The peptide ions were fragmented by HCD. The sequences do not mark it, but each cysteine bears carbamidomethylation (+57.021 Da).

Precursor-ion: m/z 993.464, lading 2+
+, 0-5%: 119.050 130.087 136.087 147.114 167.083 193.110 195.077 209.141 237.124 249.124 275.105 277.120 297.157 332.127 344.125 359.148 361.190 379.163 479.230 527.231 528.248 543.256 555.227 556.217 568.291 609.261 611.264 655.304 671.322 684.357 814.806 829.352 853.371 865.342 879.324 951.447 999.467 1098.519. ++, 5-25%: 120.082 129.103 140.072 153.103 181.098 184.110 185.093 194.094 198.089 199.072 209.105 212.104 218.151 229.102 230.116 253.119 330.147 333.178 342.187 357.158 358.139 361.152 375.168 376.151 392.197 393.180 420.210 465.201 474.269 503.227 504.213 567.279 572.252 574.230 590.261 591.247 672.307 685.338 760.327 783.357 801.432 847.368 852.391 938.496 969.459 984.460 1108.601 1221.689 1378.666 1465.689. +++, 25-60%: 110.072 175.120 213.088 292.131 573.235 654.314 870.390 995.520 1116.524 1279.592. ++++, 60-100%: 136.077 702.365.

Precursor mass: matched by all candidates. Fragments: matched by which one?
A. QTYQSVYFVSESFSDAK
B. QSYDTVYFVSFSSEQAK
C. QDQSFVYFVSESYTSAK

A
b and y ions matched to peaks: 13 for A, 3 for B and 2 for C.

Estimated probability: 0.99
What each peak is: 147.114 [y1], 218.151 [y2], 333.178 [y3], 420.210 [y4], 567.279 [y5], 654.314 [y6], 783.357 [y7], 969.459 [y9], 1279.592 [y11], 1378.666 [y12], 1465.689 [y13], 230.116 [b2], 393.180 [b3], 129.103 [y1-H2O], 130.087 [y1-NH3], 951.447 [y9-H2O], 212.104 [b2-H2O], 213.088 [b2-NH3], 375.168 [b3-H2O], 376.151 [b3-NH3], 503.227 [b4-H2O], 504.213 [b4-NH3], 590.261 [b5-H2O], 591.247 [b5-NH3], 852.391 [b7-H2O], 853.371 [b7-NH3], 999.467 [b8-H2O], 1098.519 [b9-H2O], 984.460 [p-H2O²⁺], 292.131 [int. YQ], 361.152 [int. YQS-H2O], 379.163 [int. YQS], 120.082 [imm F], 136.077 [imm Y]